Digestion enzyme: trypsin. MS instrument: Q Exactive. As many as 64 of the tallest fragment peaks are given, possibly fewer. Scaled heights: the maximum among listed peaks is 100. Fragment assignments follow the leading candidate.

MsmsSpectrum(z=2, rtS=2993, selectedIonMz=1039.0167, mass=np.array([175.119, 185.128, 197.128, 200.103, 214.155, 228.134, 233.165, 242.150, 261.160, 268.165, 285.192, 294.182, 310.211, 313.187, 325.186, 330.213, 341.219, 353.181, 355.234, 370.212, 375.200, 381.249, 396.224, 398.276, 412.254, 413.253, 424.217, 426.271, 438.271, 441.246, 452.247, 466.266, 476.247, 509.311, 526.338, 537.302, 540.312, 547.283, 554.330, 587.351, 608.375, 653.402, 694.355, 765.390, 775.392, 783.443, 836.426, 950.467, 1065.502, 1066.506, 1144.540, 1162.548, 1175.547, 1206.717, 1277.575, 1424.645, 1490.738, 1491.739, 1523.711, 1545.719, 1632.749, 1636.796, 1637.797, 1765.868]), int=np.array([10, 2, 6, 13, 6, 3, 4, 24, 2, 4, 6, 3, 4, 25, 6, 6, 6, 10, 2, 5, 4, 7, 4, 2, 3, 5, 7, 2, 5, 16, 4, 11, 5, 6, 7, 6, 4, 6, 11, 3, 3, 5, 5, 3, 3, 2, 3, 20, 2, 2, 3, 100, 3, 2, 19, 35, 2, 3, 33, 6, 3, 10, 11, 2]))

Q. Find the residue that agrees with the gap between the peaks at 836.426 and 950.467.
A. The gap is 114.041, which matches asparagine (N), residue mass 114.043.

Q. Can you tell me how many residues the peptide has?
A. The peptide has 20 residues.

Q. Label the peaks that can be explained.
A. 175.12 y1; 185.13 internal-LA; 200.10 internal-AQ; 214.16 a3; 242.15 b3; 285.19 a4; 313.19 b4; 341.22 internal-QIV; 370.21 internal-GLAQ; 375.20 y3; 412.25 internal-AQIV; 413.25 a5; 424.22 b5-NH3; 426.27 internal-LAQI; 441.25 b5; 476.25 y4; 526.34 a6; 537.30 b6-NH3; 547.28 y5; 554.33 b6; 653.40 b7; 694.36 y6; 765.39 y7; 783.44 b8-NH3; 836.43 y8; 950.47 y9; 1065.50 y10; 1066.51 y10 13C; 1144.54 y11-H2O; 1162.55 y11; 1277.58 y12; 1424.65 y13; 1523.71 y14; 1636.80 y15; 1637.80 y15 13C

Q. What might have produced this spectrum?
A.
  AGLAQIVFDPDNAAFATAER - firm

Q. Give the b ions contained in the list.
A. b3, b4, b5, b6 and b7.

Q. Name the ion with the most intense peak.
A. The peak at m/z 1162.548 comes from y11, that is, the last 11 residues (PDNAAFATAER), charge 1+.

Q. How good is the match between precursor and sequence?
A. The error is -4.2 ppm relative to the theoretical m/z of 1039.0211.